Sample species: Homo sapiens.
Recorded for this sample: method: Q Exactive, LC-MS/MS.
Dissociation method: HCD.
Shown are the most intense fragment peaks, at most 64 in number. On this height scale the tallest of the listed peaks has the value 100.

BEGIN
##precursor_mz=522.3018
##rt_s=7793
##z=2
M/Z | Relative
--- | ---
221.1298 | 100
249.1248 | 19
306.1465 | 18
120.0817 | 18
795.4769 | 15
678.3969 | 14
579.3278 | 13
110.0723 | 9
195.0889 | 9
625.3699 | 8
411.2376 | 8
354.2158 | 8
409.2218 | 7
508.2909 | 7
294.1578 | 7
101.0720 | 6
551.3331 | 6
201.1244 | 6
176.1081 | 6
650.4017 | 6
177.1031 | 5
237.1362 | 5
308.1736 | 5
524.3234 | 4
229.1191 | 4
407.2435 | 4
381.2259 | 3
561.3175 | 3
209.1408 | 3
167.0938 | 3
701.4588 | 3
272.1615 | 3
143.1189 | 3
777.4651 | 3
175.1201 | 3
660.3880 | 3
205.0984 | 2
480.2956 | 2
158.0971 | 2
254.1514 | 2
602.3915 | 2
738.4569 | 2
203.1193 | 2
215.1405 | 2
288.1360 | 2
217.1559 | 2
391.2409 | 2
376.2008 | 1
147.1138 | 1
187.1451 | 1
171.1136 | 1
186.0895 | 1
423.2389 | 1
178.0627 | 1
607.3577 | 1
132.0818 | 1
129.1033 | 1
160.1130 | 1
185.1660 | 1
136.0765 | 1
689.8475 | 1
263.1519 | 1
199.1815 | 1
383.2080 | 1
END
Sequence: TFGLTLGHVV
Chance of being right: 99%
Modified residues: none
Precursor error: +7.6 ppm
Intensity explained: 72%
Cleavages seen: 7 of 9
Protein: Peroxisomal bifunctional enzyme (EHHADH, Q08426)
Location: 71-80
Protein's organism: Homo sapiens
Stretches of unproven order: T1-F2
Matched peaks: {"y2": 217.1559, "y3": 354.2158, "y4": 411.2376, "y5": 524.3234, "y6": 625.3699, "y7": 738.4569, "y8": 795.4769, "b2": 249.1248, "b3": 306.1465, "y6-H2O": 607.3577, "y8-H2O": 777.4651, "b3-H2O": 288.1360, "a2": 221.1298, "internal-GL-CO": 143.1189, "internal-GH-CO": 167.0938, "internal-GL": 171.1136, "internal-FG-CO": 177.1031, "internal-LT-CO": 187.1451, "internal-GH": 195.0889, "internal-FG": 205.0984, "internal-HV-CO": 209.1408, "internal-LT": 215.1405, "internal-HV": 237.1362, "internal-GLT-H2O": 254.1514, "internal-GLT": 272.1615, "internal-GHV": 294.1578, "internal-LGH": 308.1736, "internal-LGHV": 407.2435, "internal-TLGH": 409.2218, "imm. H": 110.0723, "imm. F": 120.0817}